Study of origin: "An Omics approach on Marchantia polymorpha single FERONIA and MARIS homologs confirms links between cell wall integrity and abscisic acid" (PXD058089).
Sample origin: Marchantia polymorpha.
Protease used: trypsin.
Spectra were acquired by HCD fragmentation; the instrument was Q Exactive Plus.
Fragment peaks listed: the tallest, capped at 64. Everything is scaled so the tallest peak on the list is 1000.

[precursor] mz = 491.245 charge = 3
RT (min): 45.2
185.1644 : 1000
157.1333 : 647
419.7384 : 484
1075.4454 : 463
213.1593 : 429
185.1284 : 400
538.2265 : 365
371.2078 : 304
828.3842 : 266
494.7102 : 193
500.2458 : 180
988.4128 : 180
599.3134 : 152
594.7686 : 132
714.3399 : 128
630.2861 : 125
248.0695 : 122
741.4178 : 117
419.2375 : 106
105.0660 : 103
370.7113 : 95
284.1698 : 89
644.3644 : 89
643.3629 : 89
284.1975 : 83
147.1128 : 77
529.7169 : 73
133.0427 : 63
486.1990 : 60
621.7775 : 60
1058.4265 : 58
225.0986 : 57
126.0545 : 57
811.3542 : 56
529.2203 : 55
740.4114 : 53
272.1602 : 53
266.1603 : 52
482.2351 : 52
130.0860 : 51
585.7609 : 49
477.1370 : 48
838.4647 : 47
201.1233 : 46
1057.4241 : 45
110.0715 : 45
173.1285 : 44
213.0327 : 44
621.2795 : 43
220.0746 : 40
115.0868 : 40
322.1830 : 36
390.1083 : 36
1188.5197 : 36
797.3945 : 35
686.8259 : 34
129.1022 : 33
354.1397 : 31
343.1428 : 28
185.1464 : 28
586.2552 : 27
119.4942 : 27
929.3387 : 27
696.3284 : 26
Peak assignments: 147.1128 -> y1, 284.1698 -> y2, 500.2458 -> y4, 599.3134 -> y5, 714.3399 -> y6, 828.3842 -> y7, 988.4128 -> y8, 494.7102 -> y8++, 1075.4454 -> y9, 538.2265 -> y9++, 1188.5197 -> y10, 594.7686 -> y10++, 630.2861 -> y11++, 686.8259 -> y12++, 213.1593 -> b2, 284.1975 -> b3, 129.1022 -> y1-H2O, 130.0860 -> y1-NH3, 266.1603 -> y2-H2O, 482.2351 -> y4-H2O, 696.3284 -> y6-H2O, 811.3542 -> y7-NH3, 486.1990 -> y8-NH3++, 1058.4265 -> y9-NH3, 529.2203 -> y9-H2O++, 529.7169 -> y9-NH3++, 585.7609 -> y10-H2O++, 586.2552 -> y10-NH3++, 621.2795 -> y11-H2O++, 621.7775 -> y11-NH3++, 185.1644 -> a2, 157.1333 -> int. LA-CO, 173.1285 -> int. LS-CO, 185.1284 -> int. LA, 201.1233 -> int. LS, 220.0746 -> int. SC[+57.0215]-CO, 225.0986 -> int. SH, 248.0695 -> int. SC[+57.0215], 272.1602 -> int. ALS, 354.1397 -> int. ESH, 390.1083 -> int. C[+57.0215]ND, 477.1370 -> int. SC[+57.0215]ND, 110.0715 -> H immonium, 133.0427 -> C(cam) immonium
Assignment: VLALSC[+57.0215]NDVESHK
Reliability: 99%
Mods: carbamidomethylation on C6
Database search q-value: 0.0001
Protein's organism: Marchantia polymorpha
Observed mass: 1470.713 Da